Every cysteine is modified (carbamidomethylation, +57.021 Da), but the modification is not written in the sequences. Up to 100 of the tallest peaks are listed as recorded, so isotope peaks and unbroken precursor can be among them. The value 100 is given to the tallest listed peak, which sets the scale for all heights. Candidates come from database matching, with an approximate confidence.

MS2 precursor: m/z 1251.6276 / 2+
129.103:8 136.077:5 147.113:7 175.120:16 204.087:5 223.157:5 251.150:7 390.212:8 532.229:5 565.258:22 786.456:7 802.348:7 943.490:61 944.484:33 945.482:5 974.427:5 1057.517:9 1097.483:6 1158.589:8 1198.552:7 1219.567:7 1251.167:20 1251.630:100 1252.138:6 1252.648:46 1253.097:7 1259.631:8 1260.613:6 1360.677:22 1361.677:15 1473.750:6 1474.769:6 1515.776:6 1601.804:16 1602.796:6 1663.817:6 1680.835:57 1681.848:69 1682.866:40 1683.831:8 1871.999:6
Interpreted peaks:
1251.630  precursor++
943.490  y9
565.258  y5
1360.677  y13
175.120  y1
1601.804  y15
1361.677  y13 isotope
1057.517  y10
1683.831  y16-NH3
1158.589  y11
1259.631  y12
802.348  b8
1252.138  precursor++ isotope
1473.750  y14
1602.796  y15 isotope
532.229  b5
Rank 1: STEVDVNGVQLTTTNPPAISSESR (strong, 90%)
Elemental formula: C103H172N30O42; Precursor mass error: +6.4 ppm; Neutral mass: 2501.241 Da

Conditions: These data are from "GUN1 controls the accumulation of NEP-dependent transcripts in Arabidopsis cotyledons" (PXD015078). The sample comes from Arabidopsis thaliana. Sample conditions: strain: Col-0; genotype: wild type; material: seedlings (cotyledons); treatment: lincomycin; time: 6 days after sowing; extract: soluble protein fraction. The enzyme used for digestion was trypsin. Note that the instrument was Q Exactive.